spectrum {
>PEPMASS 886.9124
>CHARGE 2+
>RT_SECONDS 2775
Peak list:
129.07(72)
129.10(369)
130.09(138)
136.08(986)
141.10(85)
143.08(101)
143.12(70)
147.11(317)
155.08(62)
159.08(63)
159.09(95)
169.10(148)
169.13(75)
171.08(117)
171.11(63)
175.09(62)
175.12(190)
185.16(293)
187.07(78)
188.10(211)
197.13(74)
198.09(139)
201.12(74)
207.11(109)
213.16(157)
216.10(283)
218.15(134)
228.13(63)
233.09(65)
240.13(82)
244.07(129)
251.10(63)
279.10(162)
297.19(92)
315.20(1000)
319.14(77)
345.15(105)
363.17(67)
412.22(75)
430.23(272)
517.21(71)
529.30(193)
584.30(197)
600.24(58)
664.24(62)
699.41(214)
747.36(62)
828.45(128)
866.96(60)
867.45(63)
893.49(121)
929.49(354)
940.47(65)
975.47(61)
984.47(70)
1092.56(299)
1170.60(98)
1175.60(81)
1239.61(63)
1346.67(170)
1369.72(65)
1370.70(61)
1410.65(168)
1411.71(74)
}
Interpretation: NTFGNM[+15.9949]YTEGIVDPAK - 0.99
Modifications: oxidation on M6 | Chemical formula: C77H117N19O27S | Precursor mass error: +0.9 ppm | Bonds covered: 11 of 15 | Source protein: Chaperonin GroEL, chloroplastic (groEL, A0T0H6) | Position in protein: 485-500 | Organism: Phaeodactylum tricornutum
Ion assignments: 129.10 (y1-H2O) | 130.09 (y1-NH3) | 136.08 (Imm-Y) | 141.10 (internal PA-CO) | 143.12 (internal GI-CO) | 147.11 (y1) | 159.08 (internal EG-CO) | 169.10 (internal PA) | 171.11 (internal GI) | 185.16 (internal IV-CO) | 187.07 (internal EG) | 188.10 (a2) | 198.09 (b2-H2O) | 201.12 (y2-NH3) | 213.16 (internal IV) | 216.10 (b2) | 218.15 (y2) | 297.19 (y3-H2O) | 315.20 (y3) | 319.14 (internal FGN) | 345.15 (b3-H2O) | 363.17 (b3) | 412.22 (y4-H2O) | 430.23 (y4) | 517.21 (b5-NH3) | 529.30 (y5) | 664.24 (b6-NH3) | 699.41 (y7) | 828.45 (y8) | 929.49 (y9) | 1092.56 (y10) | 1410.65 (y13)

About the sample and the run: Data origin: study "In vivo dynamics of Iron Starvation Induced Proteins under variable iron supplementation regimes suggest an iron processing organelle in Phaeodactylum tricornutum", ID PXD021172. The sample originates from Phaeodactylum tricornutum. The sample: material: cells. Peptides were produced with trypsin as the protease. The mass spectrometer was Q Exactive Plus.